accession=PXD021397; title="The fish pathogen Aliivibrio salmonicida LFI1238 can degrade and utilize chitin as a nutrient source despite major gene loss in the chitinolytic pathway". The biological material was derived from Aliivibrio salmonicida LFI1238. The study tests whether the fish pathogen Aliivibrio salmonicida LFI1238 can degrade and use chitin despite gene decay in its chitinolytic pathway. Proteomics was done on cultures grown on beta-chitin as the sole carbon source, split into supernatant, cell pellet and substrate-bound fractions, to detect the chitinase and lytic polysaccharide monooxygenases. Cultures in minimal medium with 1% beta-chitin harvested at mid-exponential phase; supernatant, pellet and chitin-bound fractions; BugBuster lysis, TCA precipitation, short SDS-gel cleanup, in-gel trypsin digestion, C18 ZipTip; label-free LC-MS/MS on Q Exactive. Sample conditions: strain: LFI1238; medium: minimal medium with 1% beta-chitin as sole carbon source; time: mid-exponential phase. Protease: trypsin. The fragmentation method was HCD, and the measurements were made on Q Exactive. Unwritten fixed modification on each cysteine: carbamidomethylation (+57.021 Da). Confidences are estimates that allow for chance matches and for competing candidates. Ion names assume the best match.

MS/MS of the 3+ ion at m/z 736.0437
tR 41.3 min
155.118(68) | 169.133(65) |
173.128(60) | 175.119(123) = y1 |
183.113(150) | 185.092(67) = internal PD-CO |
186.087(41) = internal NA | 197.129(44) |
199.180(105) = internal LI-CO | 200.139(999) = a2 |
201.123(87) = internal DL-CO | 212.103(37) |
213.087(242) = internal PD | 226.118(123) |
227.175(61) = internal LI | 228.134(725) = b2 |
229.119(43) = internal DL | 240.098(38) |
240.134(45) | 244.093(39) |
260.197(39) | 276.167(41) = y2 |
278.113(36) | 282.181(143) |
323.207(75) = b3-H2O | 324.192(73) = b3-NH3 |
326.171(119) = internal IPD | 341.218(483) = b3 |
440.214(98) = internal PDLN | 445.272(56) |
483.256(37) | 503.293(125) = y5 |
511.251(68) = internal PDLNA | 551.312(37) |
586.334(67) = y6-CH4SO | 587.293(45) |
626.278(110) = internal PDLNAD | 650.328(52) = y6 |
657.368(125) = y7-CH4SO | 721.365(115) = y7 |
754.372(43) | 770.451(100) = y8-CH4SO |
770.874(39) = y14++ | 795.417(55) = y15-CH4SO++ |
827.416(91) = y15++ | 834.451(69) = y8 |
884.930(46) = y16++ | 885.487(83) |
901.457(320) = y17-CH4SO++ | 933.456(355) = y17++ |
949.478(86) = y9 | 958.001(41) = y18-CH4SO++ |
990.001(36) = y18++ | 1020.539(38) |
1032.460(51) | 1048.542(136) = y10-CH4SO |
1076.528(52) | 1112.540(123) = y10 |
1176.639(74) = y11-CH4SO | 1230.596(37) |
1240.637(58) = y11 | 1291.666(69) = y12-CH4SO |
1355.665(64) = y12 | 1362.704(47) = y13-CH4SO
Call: NLIPDLNADKYDIAM[Oxidation]GGITR, firm
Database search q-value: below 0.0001 | Protein match: Extracellular solute-binding protein (VSAL_I1534, B6ELB6) | Position in protein: 79-98 | Species: Aliivibrio salmonicida | Observed mass: 2205.109 Da